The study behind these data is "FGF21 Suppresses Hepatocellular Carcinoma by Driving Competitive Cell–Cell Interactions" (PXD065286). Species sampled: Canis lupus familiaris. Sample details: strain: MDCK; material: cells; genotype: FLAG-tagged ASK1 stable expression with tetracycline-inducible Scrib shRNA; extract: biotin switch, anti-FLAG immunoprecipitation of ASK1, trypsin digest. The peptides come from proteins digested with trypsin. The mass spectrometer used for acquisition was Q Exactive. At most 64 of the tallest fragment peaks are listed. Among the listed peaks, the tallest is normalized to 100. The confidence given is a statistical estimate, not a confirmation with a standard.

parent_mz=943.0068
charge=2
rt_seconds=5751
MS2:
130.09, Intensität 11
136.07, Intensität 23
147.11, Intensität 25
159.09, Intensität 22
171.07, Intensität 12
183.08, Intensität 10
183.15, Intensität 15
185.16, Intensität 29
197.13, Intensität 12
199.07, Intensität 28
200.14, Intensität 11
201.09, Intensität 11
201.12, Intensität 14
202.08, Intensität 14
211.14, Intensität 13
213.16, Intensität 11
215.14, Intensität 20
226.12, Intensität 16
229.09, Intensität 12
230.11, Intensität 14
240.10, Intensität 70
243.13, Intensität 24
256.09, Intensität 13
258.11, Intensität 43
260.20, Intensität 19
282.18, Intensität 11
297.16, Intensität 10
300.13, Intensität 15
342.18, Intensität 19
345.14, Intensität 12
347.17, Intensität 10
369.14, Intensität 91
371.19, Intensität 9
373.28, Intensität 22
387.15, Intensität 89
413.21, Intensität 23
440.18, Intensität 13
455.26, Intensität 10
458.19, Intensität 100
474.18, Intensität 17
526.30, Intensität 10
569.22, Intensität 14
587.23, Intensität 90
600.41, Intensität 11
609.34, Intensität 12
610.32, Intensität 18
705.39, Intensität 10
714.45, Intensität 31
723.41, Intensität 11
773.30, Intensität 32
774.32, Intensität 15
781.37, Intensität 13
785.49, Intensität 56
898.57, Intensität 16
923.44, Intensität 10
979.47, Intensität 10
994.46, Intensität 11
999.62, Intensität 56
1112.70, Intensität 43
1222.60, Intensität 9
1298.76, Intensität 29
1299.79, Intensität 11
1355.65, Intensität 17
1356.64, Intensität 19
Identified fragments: b5 458.19, b4-H2O 369.14, b6 587.23, b4 387.15, b3-H2O 240.10, y7 785.49, y9 999.62, b3 258.11, y10 1112.70, b7 773.30, y6 714.45, y11 1298.76, y1 147.11, internal IANN 413.21, y3 373.28, imm W 159.09, internal IT 215.14, y2 260.20, y8 898.57, internal ANN 300.13, b6-H2O 569.22, a3 230.11, b5-H2O 440.18, b2 171.07, internal NN 229.09, internal GSEA 345.14, internal IT-H2O 197.13, y5 600.41, y1-NH3 130.09, internal EA 201.09, internal EA-H2O 183.08, internal NNLL 455.26
ID: [Acetyl]-AGSEAEWITIANNLLLK, 0.99
Modifications: acetylation on the N-terminus
Mass error: -0.1 ppm
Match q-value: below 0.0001
From protein: Centrosomal protein 95 (CEP95, A0A8C0NLB4)
Taxon: Canis lupus
Observed mass: 1883.999 Da